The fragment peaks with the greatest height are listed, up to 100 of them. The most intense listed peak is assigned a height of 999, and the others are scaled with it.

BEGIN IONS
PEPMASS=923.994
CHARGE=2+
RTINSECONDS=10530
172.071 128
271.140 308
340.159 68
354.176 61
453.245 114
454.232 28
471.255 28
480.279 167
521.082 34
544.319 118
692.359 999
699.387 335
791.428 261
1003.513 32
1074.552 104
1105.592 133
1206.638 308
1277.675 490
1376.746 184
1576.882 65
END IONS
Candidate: NGVSLVATSNIVPDGLYK
Confidence: 90%
Lower-ranked matches: -
Explained intensity: 83%
From protein: Cell division protein ZapE (zapE, Q88NA0)
Location: 154-171
Species: Pseudomonas putida
Measured neutral mass: 1845.973 Da
Order not shown by the fragments: N1-G2, S4-L5, S9-I11, P13-D14, G15-K18
What each peak is:
mz,ion
692.359,y6
1277.675,y12
1206.638,y11
271.140,b3
791.428,y7
1376.746,y13
480.279,y4
1105.592,y10
172.071,b2
453.245,b5-H2O
340.159,b4-H2O
1576.882,y15
454.232,b5-NH3
471.255,b5

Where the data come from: Organism of origin: Pseudomonas putida KT2440. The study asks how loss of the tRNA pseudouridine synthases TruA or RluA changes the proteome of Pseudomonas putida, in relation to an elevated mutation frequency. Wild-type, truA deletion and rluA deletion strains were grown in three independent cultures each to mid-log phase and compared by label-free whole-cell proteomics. Sample details: strain: PaW85 (KT2440 isogenic); material: whole cells; genotype: rluA deletion; medium: M9 glucose + casamino acids; time: mid-log phase. The proteins underwent trypsin digestion. Note that the instrument was LTQ Orbitrap XL.